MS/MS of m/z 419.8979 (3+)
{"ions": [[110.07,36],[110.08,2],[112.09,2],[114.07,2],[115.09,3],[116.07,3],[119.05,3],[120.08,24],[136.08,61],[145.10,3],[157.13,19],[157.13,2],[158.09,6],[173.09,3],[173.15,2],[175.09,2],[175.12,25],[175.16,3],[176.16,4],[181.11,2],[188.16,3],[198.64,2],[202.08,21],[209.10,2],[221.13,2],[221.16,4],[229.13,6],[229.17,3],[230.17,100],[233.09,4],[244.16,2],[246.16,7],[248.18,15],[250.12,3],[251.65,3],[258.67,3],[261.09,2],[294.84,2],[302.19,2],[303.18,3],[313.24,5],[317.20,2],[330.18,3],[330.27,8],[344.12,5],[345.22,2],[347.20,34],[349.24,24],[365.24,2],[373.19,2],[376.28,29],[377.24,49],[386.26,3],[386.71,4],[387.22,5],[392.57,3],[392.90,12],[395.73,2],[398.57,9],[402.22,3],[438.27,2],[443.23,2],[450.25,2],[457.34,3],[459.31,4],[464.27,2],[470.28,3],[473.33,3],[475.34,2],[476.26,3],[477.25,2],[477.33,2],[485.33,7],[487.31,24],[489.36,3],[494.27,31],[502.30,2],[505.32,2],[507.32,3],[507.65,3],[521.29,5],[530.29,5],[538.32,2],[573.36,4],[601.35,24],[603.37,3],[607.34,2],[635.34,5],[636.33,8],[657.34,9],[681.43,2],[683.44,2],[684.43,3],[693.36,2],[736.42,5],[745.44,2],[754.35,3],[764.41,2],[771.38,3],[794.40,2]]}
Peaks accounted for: 175.12 -> y1 +R, 246.16 -> y2 +A, 347.20 -> y3 +T, 494.27 -> y4 +F, 657.34 -> y5 +Y, 771.38 -> y6 +N, 487.31 -> b2 +K[TMT6plex]E, 244.16 -> b2++, 601.35 -> b3 +N, 764.41 -> b4 +Y, 158.09 -> y1-NH3, 229.13 -> y2-NH3, 330.18 -> y3-NH3, 476.26 -> y4-H2O, 477.25 -> y4-NH3, 754.35 -> y6-NH3, 470.28 -> b2-NH3, 330.27 -> a1, 459.31 -> a2, 573.36 -> a3, 736.42 -> a4, 112.09 -> imm(R-NH3), 120.08 -> imm(F), 136.08 -> imm(Y), 230.17 -> cleaved tag
Top candidate: K[TMT6plex]ENYFTAR
Confidence: 85%
Next best: [TMT6plex]-KENYFTAR - 5%
The peaks do not settle the modification site.
Chemical formula: C54[13C]4H89N14[15N]O16 | Precursor error: +0.2 ppm | Explained intensity: 50% | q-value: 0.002 | Observed mass: 1256.672 Da

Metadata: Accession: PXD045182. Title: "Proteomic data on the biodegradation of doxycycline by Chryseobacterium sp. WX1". Source species: Chryseobacterium sp. P567. Protein cleavage by trypsin. Measured on Orbitrap Exploris 480 (HCD).